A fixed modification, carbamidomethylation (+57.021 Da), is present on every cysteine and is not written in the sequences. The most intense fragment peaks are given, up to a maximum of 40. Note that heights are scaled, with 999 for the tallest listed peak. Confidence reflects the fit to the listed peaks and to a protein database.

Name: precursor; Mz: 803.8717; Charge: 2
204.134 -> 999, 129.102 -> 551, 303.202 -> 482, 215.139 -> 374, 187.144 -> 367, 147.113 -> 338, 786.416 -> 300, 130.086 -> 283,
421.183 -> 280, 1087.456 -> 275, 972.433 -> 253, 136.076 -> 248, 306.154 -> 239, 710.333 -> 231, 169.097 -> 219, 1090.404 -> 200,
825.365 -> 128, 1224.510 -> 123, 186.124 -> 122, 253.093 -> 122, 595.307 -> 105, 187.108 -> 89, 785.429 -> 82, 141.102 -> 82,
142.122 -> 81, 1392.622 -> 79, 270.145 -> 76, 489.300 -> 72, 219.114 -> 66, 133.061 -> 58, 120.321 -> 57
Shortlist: {"ITPAHDFN[Deamidated]DYEVGK": "high, 99%"}
Modifications: deamidation on N8
Elemental formula: C72H103N17O25
Calculated monoisotopic mass: 1605.7311 Da
Matched intensity: 86%
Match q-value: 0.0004
Taxon: Escherichia coli
Precursor neutral mass: 1605.729 Da
Fragment matches: 204.134 y2; 129.102 y1-H2O; 303.202 y3; 215.139 b2; 187.144 a2; 147.113 y1; 130.086 y1-NH3; 421.183 int(PAHD); 1087.456 y9; 972.433 y8; 136.076 immonium Y; 306.154 int(PAH); 710.333 y6; 169.097 int(PA); 825.365 y7; 1224.510 y10; 186.124 y2-H2O; 253.093 int(HD); 595.307 y5; 187.108 y2-NH3; 141.102 int(PA-CO); 270.145 int(TPA)

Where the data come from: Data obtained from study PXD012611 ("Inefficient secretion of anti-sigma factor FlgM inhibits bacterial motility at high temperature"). Sample origin: Escherichia coli. Sample conditions: run type: fraction series; material: cells; pool: peptides of all growth temperatures (37°C and 42°C); extract: high pH reversed-phase peptide fraction. The digest was prepared with trypsin. The instrument was Q Exactive.